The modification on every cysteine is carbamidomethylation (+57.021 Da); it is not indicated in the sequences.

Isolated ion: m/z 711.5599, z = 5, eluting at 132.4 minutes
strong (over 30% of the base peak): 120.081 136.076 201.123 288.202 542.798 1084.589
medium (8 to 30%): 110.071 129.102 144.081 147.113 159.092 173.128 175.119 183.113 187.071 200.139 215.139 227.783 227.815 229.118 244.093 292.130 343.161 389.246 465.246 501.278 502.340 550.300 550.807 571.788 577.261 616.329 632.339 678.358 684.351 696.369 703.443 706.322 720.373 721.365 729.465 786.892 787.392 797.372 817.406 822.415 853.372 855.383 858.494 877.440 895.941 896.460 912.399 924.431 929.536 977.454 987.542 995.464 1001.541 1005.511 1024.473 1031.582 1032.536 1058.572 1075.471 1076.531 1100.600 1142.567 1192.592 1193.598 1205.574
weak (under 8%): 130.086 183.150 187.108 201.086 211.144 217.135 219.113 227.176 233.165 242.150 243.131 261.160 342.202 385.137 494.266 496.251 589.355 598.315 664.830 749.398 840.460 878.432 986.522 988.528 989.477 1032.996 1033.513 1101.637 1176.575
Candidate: DKHPELPLAVYQVSGEFAMLWHGAQAGAFDLR
Estimated confidence: 99%
Mods: none
Formula: C163H241N43O45S
Theoretical neutral mass: 3552.7612 Da
Bonds covered: 19 of 31
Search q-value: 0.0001
Neutral mass: 3552.763 Da
Ion assignments:
175.119,y1
288.202,y2
550.300,y4
678.358,y6
749.398,y7
877.440,y8
1005.511,y10
1142.567,y11
571.788,y11(2+)
664.830,y12(2+)
721.365,y13(2+)
786.892,y14(2+)
822.415,y15(2+)
895.941,y16(2+)
720.373,b6
817.406,b7
1001.541,b9
501.278,b9(2+)
1100.600,b10
550.807,b10(2+)
632.339,b11(2+)
696.369,b12(2+)
110.071,immonium H
120.081,immonium F
136.076,immonium Y
159.092,immonium W
787.392,y14(2+)+i

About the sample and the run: The sample derives from Mus musculus. Digested with trypsin. Spectra were recorded on Orbitrap Exploris 480 using HCD fragmentation.